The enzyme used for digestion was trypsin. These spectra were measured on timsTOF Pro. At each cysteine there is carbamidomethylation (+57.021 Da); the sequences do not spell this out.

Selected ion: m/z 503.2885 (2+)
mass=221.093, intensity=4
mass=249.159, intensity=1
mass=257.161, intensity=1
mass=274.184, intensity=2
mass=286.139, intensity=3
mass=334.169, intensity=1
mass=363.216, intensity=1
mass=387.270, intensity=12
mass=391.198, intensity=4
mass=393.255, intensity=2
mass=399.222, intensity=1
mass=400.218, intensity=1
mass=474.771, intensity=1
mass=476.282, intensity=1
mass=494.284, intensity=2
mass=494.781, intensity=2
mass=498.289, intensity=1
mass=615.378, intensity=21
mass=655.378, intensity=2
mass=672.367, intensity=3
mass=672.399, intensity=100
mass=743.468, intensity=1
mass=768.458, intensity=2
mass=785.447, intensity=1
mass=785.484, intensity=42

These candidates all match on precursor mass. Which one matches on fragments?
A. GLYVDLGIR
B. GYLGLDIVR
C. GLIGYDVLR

B; GYLGLDIVR.

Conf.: 99%
Identified fragments: 221.09 = b2, 257.16 = y2-NH3, 274.18 = y2, 286.14 = GLD internal, 334.17 = b3, 387.27 = y3, 391.20 = b4, 393.26 = y7 2+, 399.22 = LGLD internal, 474.77 = y8 2+, 494.28 = p-H2O 2+, 494.78 = p-NH3 2+, 615.38 = y5, 655.38 = y6-NH3, 672.40 = y6, 768.46 = y7-NH3, 785.48 = y7